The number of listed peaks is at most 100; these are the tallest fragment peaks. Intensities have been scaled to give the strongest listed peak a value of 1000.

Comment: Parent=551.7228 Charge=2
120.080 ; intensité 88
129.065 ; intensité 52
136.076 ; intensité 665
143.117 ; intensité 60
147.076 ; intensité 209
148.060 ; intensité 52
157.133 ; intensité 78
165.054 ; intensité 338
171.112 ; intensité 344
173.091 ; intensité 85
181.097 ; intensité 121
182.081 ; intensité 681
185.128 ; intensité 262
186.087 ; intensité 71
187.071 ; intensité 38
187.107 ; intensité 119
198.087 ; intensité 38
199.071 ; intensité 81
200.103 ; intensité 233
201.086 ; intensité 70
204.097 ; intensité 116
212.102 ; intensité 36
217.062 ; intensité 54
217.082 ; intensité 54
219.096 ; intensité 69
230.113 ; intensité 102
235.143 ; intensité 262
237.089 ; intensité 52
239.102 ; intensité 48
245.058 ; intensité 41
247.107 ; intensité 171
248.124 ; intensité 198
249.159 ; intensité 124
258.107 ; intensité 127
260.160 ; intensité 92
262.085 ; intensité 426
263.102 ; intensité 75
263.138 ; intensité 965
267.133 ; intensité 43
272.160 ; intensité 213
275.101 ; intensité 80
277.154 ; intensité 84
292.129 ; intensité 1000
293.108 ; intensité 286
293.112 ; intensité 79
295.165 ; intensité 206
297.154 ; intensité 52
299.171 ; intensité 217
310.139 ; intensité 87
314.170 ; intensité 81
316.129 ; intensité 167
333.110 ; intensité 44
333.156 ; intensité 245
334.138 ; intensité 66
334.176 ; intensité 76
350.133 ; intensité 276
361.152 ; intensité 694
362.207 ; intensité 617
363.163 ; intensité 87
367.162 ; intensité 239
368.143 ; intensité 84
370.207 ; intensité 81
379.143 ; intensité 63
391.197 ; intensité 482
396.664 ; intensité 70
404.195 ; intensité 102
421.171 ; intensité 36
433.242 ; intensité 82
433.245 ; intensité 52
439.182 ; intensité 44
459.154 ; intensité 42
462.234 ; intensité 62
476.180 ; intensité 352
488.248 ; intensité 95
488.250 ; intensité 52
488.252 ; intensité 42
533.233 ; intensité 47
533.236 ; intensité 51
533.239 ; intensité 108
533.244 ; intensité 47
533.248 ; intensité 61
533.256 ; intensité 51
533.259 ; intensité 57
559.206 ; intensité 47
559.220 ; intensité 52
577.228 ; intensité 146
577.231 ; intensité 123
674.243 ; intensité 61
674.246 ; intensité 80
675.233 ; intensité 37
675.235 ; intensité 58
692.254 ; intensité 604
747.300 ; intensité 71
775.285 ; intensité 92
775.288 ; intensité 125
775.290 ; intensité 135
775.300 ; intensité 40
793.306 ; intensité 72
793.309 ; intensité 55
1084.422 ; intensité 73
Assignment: M(ox)NVDTDTQY (0.99)
Mods: oxidation on M1; Elemental formula: C44H67N11O20S; Mass error: +2.3 ppm; Explained intensity: 35%; Termini: one end was not made by the enzyme; Stretches of unproven order: M1-N2
Fragment annotation: 182.08 -> y1+ +Y, 310.14 -> y2+ +Q, 262.09 -> b2+ +M(ox)N, 361.15 -> b3+ +V, 476.18 -> b4+ +D, 577.23 -> b5+ +T, 692.25 -> b6+ +D, 793.31 -> b7+ +T, 292.13 -> y2-H2O+, 293.11 -> y2-NH3+, 198.09 -> b2-CH4SO+, 245.06 -> b2-NH3+, 297.15 -> b3-CH4SO+, 459.15 -> b4-NH3+, 559.22 -> b5-H2O+, 674.25 -> b6-H2O+, 675.23 -> b6-NH3+, 775.29 -> b7-H2O+, 333.16 -> a3+, 136.08 -> immonium Y

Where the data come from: Species of origin: Schaalia odontolytica. Experimental condition: material: cell wall; medium: brain heart infusion (BHI) broth; time: 24 h growth; extract: mutanolysin-released cell wall proteins. Enzyme used for proteolysis: trypsin. Data acquired on Orbitrap Fusion.